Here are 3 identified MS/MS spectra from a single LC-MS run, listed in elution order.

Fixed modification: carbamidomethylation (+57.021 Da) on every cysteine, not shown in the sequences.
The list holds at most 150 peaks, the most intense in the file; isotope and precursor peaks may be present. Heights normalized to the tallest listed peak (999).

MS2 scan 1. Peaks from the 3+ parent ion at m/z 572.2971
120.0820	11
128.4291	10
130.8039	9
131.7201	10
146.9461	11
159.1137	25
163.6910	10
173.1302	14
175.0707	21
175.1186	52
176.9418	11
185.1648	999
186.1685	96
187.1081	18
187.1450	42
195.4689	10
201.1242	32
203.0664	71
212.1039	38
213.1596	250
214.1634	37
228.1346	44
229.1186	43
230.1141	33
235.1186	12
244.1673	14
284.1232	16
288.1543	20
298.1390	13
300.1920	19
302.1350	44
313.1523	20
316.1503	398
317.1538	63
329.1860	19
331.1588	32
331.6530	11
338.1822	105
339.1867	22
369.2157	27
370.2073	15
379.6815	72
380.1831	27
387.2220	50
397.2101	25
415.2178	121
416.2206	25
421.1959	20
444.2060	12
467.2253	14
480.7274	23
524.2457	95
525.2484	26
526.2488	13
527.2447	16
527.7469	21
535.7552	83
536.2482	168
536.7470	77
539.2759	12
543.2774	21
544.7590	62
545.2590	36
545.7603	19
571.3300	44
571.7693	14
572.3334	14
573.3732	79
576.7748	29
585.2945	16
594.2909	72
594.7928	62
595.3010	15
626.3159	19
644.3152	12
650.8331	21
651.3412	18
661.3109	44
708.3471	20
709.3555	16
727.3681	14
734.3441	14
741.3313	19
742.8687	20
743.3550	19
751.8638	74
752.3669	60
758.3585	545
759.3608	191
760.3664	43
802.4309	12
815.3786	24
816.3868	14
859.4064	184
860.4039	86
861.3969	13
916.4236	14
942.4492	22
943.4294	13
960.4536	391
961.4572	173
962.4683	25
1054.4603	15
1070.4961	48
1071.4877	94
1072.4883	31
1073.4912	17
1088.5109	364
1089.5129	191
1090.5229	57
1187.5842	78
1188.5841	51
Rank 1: LVSDLVQTTPHGEYR (near certain)
Modifications: none
Explained intensity: 90%
Ions assigned:
  175.1186 y1
  338.1822 y2
  467.2253 y3
  524.2457 y4
  661.3109 y5
  331.1588 y5++
  758.3585 y6
  379.6815 y6++
  859.4064 y7
  960.4536 y8
  480.7274 y8++
  1088.5109 y9
  544.7590 y9++
  1187.5842 y10
  594.2909 y10++
  650.8331 y11++
  708.3471 y12++
  751.8638 y13++
  213.1596 b2
  300.1920 b3
  415.2178 b4
  741.3313 y6-NH3
  421.1959 y7-H2O++
  942.4492 y8-H2O
  943.4294 y8-NH3
  1070.4961 y9-H2O
  1071.4877 y9-NH3
  535.7552 y9-H2O++
  536.2482 y9-NH3++
  585.2945 y10-H2O++
  743.3550 y13-NH3++
  397.2101 b4-H2O
  185.1648 a2
  387.2220 a4
  159.1137 internal-VS-CO
  175.0707 internal-SD-CO
  187.1081 internal-VS
  201.1242 internal-DL-CO
  203.0664 internal-SD
  212.1039 internal-QT-H2O
  228.1346 internal-VQ
  229.1186 internal-DL
  230.1141 internal-QT
  235.1186 internal-PH
  284.1232 internal-VSD-H2O
  298.1390 internal-SDL-H2O
  302.1350 internal-VSD
  316.1503 internal-SDL
  186.1685 a2 isotope
  214.1634 b2 isotope
  317.1538 internal-SDL isotope
  339.1867 y2 isotope
  380.1831 y6++ isotope
  416.2206 b4 isotope
  525.2484 y4 isotope
  526.2488 y4 2nd isotope
  536.7470 y9-NH3++ isotope
  545.2590 y9++ isotope
  545.7603 y9++ 2nd isotope
  594.7928 y10++ isotope
  752.3669 y13++ isotope
  759.3608 y6 isotope
  760.3664 y6 2nd isotope
  860.4039 y7 isotope
  961.4572 y8 isotope
  962.4683 y8 2nd isotope
  1072.4883 y9-NH3 isotope
  1073.4912 y9-NH3 2nd isotope
  1089.5129 y9 isotope
  1090.5229 y9 2nd isotope
  1188.5841 y10 isotope

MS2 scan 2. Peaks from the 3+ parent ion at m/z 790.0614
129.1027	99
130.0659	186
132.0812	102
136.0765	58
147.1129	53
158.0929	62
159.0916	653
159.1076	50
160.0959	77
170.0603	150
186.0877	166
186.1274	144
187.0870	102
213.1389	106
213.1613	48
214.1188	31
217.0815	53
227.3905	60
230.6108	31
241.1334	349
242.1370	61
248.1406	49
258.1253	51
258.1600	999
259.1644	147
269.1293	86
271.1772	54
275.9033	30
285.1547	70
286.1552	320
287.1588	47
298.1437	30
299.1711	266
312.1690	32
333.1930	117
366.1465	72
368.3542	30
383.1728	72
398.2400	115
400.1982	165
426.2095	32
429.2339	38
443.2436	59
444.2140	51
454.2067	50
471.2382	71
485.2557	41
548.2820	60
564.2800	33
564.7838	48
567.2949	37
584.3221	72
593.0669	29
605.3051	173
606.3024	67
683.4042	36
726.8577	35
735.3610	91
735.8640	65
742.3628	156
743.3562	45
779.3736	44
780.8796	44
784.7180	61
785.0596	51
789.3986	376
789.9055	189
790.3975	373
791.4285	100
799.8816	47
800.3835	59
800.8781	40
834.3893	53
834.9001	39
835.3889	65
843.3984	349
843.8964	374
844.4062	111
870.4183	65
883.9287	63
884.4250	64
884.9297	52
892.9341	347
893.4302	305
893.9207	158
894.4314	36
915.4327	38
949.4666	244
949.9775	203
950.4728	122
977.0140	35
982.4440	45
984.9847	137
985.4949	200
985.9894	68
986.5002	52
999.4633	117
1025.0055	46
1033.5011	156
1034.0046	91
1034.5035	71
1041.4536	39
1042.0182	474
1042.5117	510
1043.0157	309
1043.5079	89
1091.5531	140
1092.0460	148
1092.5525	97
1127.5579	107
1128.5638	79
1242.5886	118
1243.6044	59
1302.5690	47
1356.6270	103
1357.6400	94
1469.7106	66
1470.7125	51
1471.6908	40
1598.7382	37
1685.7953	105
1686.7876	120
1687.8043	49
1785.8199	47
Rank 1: WVNALVSELNDKEQHGSQWK (near certain)
Modifications: none
Explained intensity: 68%
Ions assigned:
  147.1129 y1
  333.1930 y2
  548.2820 y4
  605.3051 y5
  742.3628 y6
  870.4183 y7
  999.4633 y8
  1127.5579 y9
  564.2800 y9++
  1242.5886 y10
  1356.6270 y11
  1469.7106 y12
  735.3610 y12++
  1598.7382 y13
  799.8816 y13++
  1685.7953 y14
  843.3984 y14++
  892.9341 y15++
  949.4666 y16++
  984.9847 y17++
  1042.0182 y18++
  1091.5531 y19++
  286.1552 b2
  400.1982 b3
  471.2382 b4
  584.3221 b5
  129.1027 y1-H2O
  443.2436 y3-H2O
  982.4440 y8-NH3
  834.3893 y14-H2O++
  883.9287 y15-H2O++
  1033.5011 y18-NH3++
  383.1728 b3-NH3
  454.2067 b4-NH3
  567.2949 b5-NH3
  258.1600 a2
  158.0929 internal-NA-CO
  186.0877 internal-NA
  213.1613 internal-LV
  214.1188 internal-VN
  217.0815 internal-SE
  285.1547 internal-VNA
  299.1711 internal-NAL
  398.2400 internal-VNAL
  429.2339 internal-LVSE
  159.0916 W immonium
  160.0959 W immonium isotope
  259.1644 a2 isotope
  287.1588 b2 isotope
  735.8640 y12++ isotope
  800.3835 y13++ isotope
  800.8781 y13++ 2nd isotope
  843.8964 y14++ isotope
  884.4250 y15-H2O++ isotope
  884.9297 y15-H2O++ 2nd isotope
  893.4302 y15++ isotope
  985.4949 y17++ isotope
  985.9894 y17++ 2nd isotope
  1034.0046 y18-NH3++ isotope
  1034.5035 y18-NH3++ 2nd isotope
  1042.5117 y18++ isotope
  1043.0157 y18++ 2nd isotope
  1092.0460 y19++ isotope
  1092.5525 y19++ 2nd isotope
  1128.5638 y9 isotope
  1357.6400 y11 isotope
  1470.7125 y12 isotope
  1686.7876 y14 isotope
  1687.8043 y14 2nd isotope

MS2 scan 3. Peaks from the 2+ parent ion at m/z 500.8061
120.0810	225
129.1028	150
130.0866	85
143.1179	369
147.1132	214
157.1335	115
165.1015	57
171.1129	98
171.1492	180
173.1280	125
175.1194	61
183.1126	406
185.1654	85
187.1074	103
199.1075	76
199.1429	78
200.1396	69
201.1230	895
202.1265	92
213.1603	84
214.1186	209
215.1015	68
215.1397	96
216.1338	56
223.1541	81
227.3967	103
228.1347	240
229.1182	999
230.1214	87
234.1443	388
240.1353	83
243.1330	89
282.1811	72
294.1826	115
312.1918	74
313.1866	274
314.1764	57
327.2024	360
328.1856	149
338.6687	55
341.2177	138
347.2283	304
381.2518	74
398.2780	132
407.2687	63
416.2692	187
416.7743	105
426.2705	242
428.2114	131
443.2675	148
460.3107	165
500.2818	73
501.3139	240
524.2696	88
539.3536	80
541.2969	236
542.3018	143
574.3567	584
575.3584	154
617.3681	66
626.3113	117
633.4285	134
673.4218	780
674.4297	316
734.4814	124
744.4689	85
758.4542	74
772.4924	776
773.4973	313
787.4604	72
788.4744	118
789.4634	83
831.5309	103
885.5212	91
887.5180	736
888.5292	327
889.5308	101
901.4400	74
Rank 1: LDVVNLISK (near certain)
Modifications: none
Explained intensity: 68%
Ions assigned:
  147.1132 y1
  234.1443 y2
  347.2283 y3
  460.3107 y4
  574.3567 y5
  673.4218 y6
  772.4924 y7
  887.5180 y8
  229.1182 b2
  328.1856 b3
  541.2969 b5
  129.1028 y1-H2O
  130.0866 y1-NH3
  216.1338 y2-H2O
  524.2696 b5-NH3
  201.1230 a2
  171.1492 internal-VV-CO
  187.1074 internal-DV-CO
  199.1429 internal-VV
  200.1396 internal-NL-CO
  214.1186 internal-VN
  215.1015 internal-DV
  228.1347 internal-NL
  313.1866 internal-VVN
  327.2024 internal-VNL
  341.2177 internal-NLI
  426.2705 internal-VVNL
  428.2114 internal-DVVN
  202.1265 a2 isotope
  230.1214 b2 isotope
  542.3018 b5 isotope
  575.3584 y5 isotope
  674.4297 y6 isotope
  773.4973 y7 isotope
  888.5292 y8 isotope
  889.5308 y8 2nd isotope

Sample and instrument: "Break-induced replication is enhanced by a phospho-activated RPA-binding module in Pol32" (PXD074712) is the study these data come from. The study covers Escherichia coli and Saccharomyces cerevisiae. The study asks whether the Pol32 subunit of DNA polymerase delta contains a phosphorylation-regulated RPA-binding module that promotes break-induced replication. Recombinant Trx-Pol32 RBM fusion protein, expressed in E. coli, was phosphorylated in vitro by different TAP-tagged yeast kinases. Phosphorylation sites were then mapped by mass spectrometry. Trx-Pol32 RBM kinase reactions were reduced with TCEP, alkylated with iodoacetamide, desalted, digested with trypsin, cleaned up on C18, with optional TiO2 phosphopeptide enrichment. nanoLC on PepMap Neo C18, Orbitrap Exploris 480 with FAIMS, DDA HCD. The sample: material: recombinant Trx-Pol32 RBM (aa 248-264) fusion protein expressed in E. coli; treatment: in vitro kinase reaction with TAP-tagged Cdc5. The proteins underwent trypsin digestion. Instrument and fragmentation method: Orbitrap Exploris 480, HCD.